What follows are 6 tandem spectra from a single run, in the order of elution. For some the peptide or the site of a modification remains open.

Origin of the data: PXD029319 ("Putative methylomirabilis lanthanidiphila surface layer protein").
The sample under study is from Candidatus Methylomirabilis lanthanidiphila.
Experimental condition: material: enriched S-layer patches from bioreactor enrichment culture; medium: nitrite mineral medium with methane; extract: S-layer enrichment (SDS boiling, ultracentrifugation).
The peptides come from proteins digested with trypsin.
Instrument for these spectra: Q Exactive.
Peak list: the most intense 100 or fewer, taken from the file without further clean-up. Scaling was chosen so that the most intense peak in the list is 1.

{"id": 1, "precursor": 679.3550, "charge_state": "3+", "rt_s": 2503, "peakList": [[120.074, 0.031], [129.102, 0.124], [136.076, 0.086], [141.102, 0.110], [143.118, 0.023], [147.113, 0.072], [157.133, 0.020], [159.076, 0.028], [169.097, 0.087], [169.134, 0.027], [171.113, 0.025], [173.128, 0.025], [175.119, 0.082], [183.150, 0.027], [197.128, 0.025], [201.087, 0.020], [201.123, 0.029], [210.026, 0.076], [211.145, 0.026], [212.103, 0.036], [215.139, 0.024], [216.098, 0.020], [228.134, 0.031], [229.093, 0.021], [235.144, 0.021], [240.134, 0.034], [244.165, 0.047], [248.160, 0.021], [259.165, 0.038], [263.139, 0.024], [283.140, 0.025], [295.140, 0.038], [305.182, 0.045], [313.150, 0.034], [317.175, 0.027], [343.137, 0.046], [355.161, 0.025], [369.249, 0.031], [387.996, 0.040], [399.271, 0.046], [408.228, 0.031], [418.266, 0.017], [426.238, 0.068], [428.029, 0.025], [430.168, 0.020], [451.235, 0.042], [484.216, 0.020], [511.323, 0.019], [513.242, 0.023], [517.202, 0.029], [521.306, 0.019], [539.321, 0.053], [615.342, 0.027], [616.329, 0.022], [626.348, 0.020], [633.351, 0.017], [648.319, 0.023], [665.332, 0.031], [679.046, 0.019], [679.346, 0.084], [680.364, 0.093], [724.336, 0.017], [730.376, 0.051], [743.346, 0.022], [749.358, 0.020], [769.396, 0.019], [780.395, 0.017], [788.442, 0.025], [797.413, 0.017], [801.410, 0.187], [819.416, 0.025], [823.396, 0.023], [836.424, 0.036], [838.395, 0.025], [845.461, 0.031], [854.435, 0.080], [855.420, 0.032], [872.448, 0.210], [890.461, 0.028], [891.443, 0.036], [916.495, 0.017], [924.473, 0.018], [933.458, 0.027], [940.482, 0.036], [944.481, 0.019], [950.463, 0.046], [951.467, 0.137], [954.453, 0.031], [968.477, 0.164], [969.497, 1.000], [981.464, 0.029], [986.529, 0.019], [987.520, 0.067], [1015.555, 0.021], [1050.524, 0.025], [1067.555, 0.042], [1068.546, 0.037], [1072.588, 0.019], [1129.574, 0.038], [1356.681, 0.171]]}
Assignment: unidentified

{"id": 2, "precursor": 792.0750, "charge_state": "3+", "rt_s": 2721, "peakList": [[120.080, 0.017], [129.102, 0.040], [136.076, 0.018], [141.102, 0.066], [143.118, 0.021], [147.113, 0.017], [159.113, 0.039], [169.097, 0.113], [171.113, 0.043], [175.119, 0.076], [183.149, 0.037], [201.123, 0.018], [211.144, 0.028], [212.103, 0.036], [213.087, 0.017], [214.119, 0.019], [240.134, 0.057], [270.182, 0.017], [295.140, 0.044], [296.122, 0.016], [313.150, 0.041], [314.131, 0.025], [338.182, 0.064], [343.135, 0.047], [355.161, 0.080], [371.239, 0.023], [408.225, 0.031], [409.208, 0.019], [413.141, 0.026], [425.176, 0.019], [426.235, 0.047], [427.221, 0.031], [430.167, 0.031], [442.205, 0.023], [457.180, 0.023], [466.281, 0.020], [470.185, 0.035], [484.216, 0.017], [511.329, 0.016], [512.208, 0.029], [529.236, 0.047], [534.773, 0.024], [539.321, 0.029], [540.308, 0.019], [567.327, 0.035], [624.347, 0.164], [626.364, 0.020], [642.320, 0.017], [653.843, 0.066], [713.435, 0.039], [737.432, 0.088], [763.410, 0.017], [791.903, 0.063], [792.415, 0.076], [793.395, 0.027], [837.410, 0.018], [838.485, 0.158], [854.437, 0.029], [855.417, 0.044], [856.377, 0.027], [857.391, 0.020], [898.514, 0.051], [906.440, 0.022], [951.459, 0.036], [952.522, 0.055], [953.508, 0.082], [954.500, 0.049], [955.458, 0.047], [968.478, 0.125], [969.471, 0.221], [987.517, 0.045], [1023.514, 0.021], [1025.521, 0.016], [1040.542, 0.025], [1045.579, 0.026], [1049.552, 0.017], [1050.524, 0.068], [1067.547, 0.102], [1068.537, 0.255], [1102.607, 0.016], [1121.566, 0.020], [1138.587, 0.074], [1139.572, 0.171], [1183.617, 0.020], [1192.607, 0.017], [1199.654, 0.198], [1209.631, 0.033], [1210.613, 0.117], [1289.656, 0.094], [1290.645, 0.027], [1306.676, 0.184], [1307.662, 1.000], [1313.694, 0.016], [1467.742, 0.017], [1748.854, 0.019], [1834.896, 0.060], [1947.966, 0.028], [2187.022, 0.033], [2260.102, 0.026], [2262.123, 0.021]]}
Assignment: LPNTLSGGGGNVPAADN[Deamidated]TLGTKYR (85%); LPNTLSGGGGN[Deamidated]VPAADNTLGTKYR (10%)
The site of the modification is ambiguous.
Calculated monoisotopic mass: 2373.1925 Da
Share of listed intensity explained: 64%
Species: Candidatus Methylomirabilis
Fragment matches under the best match: imm(Y) at 136.076; PA-CO internal at 141.102; LG-CO internal at 143.118; PA internal at 169.097; LG internal at 171.113; y1 at 175.119; a2 at 183.149; LS internal at 201.123; b2 at 211.144; PN internal at 212.103; NV internal at 214.119; PAA internal at 240.134; PNT-H2O internal at 295.140; PNT internal at 313.150; y2 at 338.182; PAAD internal at 355.161; b4-H2O at 408.225; b4-NH3 at 409.208; b4 at 426.235; y3 at 466.281; a5 at 511.329; y9^2 at 534.773; b5 at 539.321; y4 at 567.327; y5 at 624.347; y6 at 737.432; b10-NH3 at 837.410; y7 at 838.485; b10 at 854.437; b11-NH3 at 951.459; y8 at 953.508; b11 at 968.478; y21^2 at 1025.521; b12-H2O at 1049.552; b12-NH3 at 1050.524; b12 at 1067.547; y9 at 1068.537; y10-H2O at 1121.566; y10 at 1139.572; y11-H2O at 1192.607; y11 at 1210.613; b15-NH3 at 1289.656; b15 at 1306.676; y12 at 1307.662; y18 at 1748.854

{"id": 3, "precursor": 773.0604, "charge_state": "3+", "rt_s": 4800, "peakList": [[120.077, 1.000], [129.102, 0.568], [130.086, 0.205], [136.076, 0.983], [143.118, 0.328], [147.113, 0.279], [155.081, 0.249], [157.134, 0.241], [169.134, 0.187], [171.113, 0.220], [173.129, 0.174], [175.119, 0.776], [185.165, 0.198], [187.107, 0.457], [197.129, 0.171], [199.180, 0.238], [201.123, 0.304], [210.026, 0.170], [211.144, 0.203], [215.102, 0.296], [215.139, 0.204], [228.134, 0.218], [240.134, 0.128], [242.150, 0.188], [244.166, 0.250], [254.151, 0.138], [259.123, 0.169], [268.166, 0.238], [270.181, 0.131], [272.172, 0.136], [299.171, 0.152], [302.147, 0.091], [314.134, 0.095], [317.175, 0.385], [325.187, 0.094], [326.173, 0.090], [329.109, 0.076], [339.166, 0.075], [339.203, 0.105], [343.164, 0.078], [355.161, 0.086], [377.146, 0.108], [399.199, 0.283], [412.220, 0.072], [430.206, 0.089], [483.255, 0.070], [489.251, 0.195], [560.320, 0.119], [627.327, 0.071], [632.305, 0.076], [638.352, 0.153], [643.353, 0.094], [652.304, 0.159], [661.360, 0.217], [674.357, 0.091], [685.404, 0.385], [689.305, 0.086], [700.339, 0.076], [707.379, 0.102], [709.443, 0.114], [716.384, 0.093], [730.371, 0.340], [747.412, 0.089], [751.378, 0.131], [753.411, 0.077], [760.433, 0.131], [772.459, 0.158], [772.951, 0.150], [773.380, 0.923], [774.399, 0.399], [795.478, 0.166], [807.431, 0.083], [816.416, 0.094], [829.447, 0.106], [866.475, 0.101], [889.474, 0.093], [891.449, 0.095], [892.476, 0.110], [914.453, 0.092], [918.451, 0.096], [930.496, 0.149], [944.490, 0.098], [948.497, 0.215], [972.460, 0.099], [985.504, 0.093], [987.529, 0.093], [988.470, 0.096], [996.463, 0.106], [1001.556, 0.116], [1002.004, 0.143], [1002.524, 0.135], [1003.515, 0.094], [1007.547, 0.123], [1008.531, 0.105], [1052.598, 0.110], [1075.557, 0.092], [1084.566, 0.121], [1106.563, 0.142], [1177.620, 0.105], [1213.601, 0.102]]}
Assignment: DVVDGVTIREEVDEVTGLSQR selected as M+1 (99%)
Calculated monoisotopic mass: 2315.1605 Da
Share of listed intensity explained: 14%
Species: Candidatus Methylomirabilis
Fragment matches: y1 at 175.119; a2 at 187.107; b2 at 215.102; y5 at 560.320; y6-H2O at 643.353; y6 at 661.360; y7 at 760.433; y8 at 889.474; y17^2 at 944.490; y18^2 at 1002.004; b10 at 1084.566; b11 at 1213.601

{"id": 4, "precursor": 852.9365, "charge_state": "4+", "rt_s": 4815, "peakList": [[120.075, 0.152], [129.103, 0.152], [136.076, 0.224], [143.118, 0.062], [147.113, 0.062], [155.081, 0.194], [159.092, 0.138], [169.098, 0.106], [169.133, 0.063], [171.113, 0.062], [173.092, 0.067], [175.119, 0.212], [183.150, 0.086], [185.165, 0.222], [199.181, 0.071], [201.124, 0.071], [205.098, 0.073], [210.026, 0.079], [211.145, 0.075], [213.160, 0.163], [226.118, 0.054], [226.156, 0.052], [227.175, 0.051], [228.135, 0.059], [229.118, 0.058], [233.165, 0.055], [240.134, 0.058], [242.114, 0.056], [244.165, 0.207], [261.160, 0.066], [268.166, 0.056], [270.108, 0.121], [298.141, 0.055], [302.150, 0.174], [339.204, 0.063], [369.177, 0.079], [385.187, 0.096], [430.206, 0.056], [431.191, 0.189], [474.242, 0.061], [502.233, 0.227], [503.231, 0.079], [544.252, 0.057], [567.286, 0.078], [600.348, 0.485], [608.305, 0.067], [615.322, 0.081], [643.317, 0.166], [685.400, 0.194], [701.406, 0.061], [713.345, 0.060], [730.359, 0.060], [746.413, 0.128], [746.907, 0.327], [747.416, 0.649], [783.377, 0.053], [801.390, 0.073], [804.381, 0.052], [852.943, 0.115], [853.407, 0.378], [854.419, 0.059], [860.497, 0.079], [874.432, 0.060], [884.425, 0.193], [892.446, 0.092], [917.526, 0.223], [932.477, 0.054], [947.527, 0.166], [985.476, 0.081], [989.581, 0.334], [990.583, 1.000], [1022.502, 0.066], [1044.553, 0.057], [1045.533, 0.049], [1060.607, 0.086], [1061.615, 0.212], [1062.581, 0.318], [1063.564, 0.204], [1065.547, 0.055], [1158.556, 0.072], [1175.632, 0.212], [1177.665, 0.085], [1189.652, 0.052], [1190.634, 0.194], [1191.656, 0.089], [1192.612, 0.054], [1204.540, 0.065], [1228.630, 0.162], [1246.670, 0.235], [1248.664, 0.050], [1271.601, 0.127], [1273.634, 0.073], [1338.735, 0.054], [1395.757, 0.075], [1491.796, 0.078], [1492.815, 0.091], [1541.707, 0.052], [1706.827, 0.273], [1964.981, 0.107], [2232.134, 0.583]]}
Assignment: no peptide assigned

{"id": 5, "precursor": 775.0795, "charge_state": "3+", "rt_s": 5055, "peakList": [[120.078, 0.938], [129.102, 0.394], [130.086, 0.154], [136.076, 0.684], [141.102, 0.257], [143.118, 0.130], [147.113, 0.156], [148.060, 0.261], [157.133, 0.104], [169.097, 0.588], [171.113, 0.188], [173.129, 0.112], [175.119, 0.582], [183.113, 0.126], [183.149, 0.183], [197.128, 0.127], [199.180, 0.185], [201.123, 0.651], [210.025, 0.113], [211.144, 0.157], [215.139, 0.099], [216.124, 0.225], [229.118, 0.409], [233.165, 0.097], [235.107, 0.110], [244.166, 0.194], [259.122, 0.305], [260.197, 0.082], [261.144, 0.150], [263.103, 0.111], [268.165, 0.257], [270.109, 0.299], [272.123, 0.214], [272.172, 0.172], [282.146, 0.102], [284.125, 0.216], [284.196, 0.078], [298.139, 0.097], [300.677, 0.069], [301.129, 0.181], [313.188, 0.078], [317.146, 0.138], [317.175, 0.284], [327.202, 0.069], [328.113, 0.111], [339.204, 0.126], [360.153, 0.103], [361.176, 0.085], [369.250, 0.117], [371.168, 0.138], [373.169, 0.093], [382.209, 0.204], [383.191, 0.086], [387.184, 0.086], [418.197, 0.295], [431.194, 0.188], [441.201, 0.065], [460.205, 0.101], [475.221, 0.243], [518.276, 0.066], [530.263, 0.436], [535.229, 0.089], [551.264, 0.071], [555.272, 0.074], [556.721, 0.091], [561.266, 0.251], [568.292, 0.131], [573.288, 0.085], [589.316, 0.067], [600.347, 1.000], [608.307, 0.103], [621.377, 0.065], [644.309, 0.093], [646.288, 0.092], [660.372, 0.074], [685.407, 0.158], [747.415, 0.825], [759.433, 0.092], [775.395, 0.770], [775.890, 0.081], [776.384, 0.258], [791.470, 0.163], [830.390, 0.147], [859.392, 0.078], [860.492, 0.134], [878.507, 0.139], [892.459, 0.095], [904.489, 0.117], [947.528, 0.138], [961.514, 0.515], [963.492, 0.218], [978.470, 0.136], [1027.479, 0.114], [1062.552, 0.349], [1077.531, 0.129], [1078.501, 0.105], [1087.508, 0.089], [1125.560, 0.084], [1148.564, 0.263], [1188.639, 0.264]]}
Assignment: ANPGDPLQANVAIDSLFPAASVR (90%)
Calculated monoisotopic mass: 2322.1968 Da
Share of listed intensity explained: 26%
Species: Candidatus Methylomirabilis
Termini: one end was not made by the enzyme
Fragment matches: imm(F) at 120.078; y1 at 175.119; PGD internal at 270.109; VAI internal at 284.196; y6^2 at 300.677; LQA internal at 313.188; PLQ internal at 339.204; GDPL internal at 383.191; y6 at 600.347; PGDPLQ internal at 608.307; y7 at 747.415; y8 at 860.492; y9 at 947.528; b10 at 978.470; y10 at 1062.552; b11 at 1077.531; b12 at 1148.564

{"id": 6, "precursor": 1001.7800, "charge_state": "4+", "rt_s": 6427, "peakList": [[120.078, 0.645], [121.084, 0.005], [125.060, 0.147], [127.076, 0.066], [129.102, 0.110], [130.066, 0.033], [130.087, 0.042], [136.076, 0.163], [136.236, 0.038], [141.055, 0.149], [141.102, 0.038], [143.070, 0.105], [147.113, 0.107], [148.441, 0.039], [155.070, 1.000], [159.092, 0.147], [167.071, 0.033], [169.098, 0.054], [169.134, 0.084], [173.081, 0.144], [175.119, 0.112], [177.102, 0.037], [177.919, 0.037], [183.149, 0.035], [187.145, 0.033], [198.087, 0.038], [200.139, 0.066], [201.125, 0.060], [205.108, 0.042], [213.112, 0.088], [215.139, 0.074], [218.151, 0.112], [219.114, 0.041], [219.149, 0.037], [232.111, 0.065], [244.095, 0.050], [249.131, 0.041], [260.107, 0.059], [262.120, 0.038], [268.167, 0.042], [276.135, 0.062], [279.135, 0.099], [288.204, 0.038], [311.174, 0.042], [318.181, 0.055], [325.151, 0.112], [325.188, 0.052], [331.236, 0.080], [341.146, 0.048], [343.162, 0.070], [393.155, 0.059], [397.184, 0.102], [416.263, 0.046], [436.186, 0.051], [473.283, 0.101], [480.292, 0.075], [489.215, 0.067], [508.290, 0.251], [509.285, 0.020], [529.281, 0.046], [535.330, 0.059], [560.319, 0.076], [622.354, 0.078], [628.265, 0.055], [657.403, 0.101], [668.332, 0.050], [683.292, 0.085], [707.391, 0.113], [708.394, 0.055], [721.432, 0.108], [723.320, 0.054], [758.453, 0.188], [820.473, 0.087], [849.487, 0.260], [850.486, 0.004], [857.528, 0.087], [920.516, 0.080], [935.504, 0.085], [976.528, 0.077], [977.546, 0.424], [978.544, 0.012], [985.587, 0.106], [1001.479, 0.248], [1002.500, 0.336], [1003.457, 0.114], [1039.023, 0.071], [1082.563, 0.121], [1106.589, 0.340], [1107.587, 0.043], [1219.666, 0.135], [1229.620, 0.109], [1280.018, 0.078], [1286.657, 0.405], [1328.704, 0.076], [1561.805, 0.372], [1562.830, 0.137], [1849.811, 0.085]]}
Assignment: IGSHIPTPGIDAHALSSFFQQAGGTLLGFFDLFSGGALR selected as M+1 (85%); anything else (15%)
Calculated monoisotopic mass: 4002.0428 Da
Share of listed intensity explained: 23%
Species: Candidatus Methylomirabilis
Fragment matches: imm(F) at 120.078; y1 at 175.119; PGI internal at 268.167; y2 at 288.204; LGF internal at 318.181; y4 at 416.263; y5 at 473.283; a5 at 480.292; b5 at 508.290; y6 at 560.319; y7 at 707.391; y7 13C at 708.394; y8 at 820.473; y9 at 935.504; b20^2 at 1039.023; y10 at 1082.563; y11 at 1229.620; y12 at 1286.657